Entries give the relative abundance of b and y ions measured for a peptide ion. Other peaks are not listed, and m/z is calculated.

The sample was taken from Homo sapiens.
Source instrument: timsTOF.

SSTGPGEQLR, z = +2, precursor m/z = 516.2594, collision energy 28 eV
288.203 = 265 "y2"
333.140 = 320 "b4"
416.262 = 157 "y3"
545.304 = 999 "y4"
602.326 = 739 "y5"
699.378 = 380 "y6"
756.400 = 834 "y7"
857.448 = 557 "y8"
944.480 = 277 "y9"

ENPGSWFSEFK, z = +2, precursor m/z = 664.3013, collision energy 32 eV
423.224 = 882 "y3"
657.324 = 982 "y5"
843.404 = 999 "y6"
930.436 = 716 "y7"
987.457 = 583 "y8"
1084.510 = 682 "y9"

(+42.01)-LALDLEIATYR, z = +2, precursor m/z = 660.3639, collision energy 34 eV
338.182 = 324 "y2"
439.230 = 307 "y3"
455.250 = 303 "b4"
510.267 = 670 "y4"
568.334 = 999 "b5"
623.351 = 601 "y5"
697.377 = 385 "b6"
752.394 = 380 "y6"
810.461 = 255 "b7"
865.478 = 688 "y7"
881.498 = 242 "b8"
980.505 = 969 "y8"
982.546 = 264 "b9"
1093.589 = 718 "y9"
1164.626 = 355 "y10"

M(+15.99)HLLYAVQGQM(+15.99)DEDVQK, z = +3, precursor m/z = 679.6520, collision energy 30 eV
373.189 = 859 "b6++"
398.186 = 725 "b3"
422.723 = 844 "b7++"
440.689 = 999 "y7++"
504.719 = 886 "y8++"
511.270 = 542 "b4"
579.292 = 359 "b10++"
597.259 = 879 "y10++"
646.793 = 647 "y11++"
674.333 = 626 "b5"
682.312 = 549 "y12++"
733.336 = 570 "y6"
745.370 = 689 "b6"
844.439 = 739 "b7"
880.372 = 457 "y7"
972.497 = 338 "b8"
1008.430 = 310 "y8"
1029.519 = 506 "b9"
1065.452 = 394 "y9"
1193.510 = 70 "y10"
1292.579 = 267 "y11"

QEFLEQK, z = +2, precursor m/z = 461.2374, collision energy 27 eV
404.214 = 662 "y3"
405.177 = 251 "b3"
517.298 = 909 "y4"
518.261 = 301 "b4"
664.366 = 999 "y5"
775.362 = 316 "b6"

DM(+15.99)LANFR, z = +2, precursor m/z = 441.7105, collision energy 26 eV
263.070 = 464 "b2"
322.187 = 249 "y2"
436.230 = 796 "y3"
507.267 = 999 "y4"
620.352 = 682 "y5"

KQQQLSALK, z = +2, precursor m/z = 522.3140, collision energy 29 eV
531.350 = 889 "y5"
626.362 = 402 "b5"
659.409 = 999 "y6"
713.394 = 950 "b6"
784.431 = 779 "b7"
787.467 = 146 "y7"
897.515 = 658 "b8"
915.526 = 621 "y8"

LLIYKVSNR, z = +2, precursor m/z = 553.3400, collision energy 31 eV
376.194 = 402 "y3"
475.262 = 324 "y4"
603.357 = 999 "y5"
730.486 = 421 "b6"
766.421 = 375 "y6"
817.518 = 222 "b7"
879.505 = 398 "y7"

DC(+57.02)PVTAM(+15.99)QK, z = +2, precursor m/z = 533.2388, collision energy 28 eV
276.065 = 416 "b2"
422.207 = 368 "y3"
472.186 = 527 "b4"
493.244 = 812 "y4"
573.234 = 444 "b5"
594.292 = 999 "y5"
693.360 = 375 "y6"
790.413 = 715 "y7"

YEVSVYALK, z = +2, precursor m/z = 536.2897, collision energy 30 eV
293.113 = 423 "b2"
331.234 = 290 "y3"
479.214 = 148 "b4"
494.297 = 195 "y4"
578.282 = 271 "b5"
593.366 = 217 "y5"
680.398 = 869 "y6"
779.466 = 999 "y7"
908.509 = 680 "y8"

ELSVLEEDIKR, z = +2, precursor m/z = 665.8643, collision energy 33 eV
330.166 = 696 "b3"
416.298 = 722 "y3"
531.325 = 696 "y4"
660.367 = 678 "y5"
671.361 = 616 "b6"
789.410 = 883 "y6"
902.494 = 999 "y7"
915.431 = 357 "b8"
1001.563 = 580 "y8"
1088.595 = 571 "y9"
1201.679 = 330 "y10"

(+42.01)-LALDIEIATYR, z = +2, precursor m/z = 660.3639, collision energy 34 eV
227.139 = 360 "b2"
338.182 = 164 "y2"
340.223 = 241 "b3"
439.230 = 117 "y3"
455.250 = 738 "b4"
510.267 = 409 "y4"
568.334 = 140 "b5"
623.351 = 475 "y5"
697.377 = 140 "b6"
752.394 = 588 "y6"
810.461 = 181 "b7"
865.478 = 761 "y7"
980.505 = 999 "y8"
982.546 = 164 "b9"
1093.589 = 646 "y9"
1164.626 = 130 "y10"

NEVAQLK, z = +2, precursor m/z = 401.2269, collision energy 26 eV
244.093 = 22 "b2"
260.197 = 133 "y2"
343.161 = 31 "b3"
388.255 = 166 "y3"
459.293 = 999 "y4"
542.257 = 8 "b5"
558.361 = 713 "y5"
655.341 = 20 "b6"
687.404 = 338 "y6"